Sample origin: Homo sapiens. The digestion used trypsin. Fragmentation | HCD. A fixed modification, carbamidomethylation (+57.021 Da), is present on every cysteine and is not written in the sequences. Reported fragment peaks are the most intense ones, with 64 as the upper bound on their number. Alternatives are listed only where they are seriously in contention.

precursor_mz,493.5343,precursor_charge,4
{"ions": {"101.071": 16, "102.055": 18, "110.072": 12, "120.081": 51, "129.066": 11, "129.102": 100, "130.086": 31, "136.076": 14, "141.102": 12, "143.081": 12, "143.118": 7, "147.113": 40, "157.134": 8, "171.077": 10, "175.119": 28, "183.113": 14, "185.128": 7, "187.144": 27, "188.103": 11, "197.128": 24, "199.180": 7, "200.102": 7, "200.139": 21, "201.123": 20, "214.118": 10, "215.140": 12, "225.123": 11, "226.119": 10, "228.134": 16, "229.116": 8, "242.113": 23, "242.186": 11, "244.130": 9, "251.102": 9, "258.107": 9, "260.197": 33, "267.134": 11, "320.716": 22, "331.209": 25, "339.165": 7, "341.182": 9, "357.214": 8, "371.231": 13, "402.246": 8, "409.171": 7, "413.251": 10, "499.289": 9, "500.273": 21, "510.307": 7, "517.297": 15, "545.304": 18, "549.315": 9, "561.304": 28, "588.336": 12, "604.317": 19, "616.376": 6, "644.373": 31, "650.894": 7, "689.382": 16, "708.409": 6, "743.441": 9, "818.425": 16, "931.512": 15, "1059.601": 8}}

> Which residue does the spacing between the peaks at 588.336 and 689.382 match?
The distance between the peaks is 101.046, which fits the residue mass of threonine (T), 101.048.

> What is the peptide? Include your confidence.
NTLNIDKLKIETAQELK
Estimated probability: 0.98
Alternatives: nothing close

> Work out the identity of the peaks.
| m/z | ion |
|---|---|
| 129.102 | y1-H2O+ |
| 147.113 | y1+ |
| 260.197 | y2+ |
| 130.086 | y1-NH3+ |
| 500.273 | y4-NH3+ |
| 102.055 | imm(E) |
| 689.382 | y6+ |
| 101.071 | imm(Q) |
| 818.425 | y7+ |
| 931.512 | y8+ |
| 517.297 | y4+ |
| 371.231 | y3-H2O+ |
| 588.336 | y5+ |
| 188.103 | a2+ |
| 242.186 | y2-H2O+ |
| 499.289 | y4-H2O+ |
| 357.214 | int(IDK) |
| 1059.601 | y9+ |
| 650.894 | y11++ |
| 510.307 | y13+++ |
| 708.409 | y12++ |

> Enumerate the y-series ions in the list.
y1, y2, y4, y5, y6, y7, y8, y9, y11, y12 and y13.

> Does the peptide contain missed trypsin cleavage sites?
No cut occurred after K7 and K9, so the count is 2.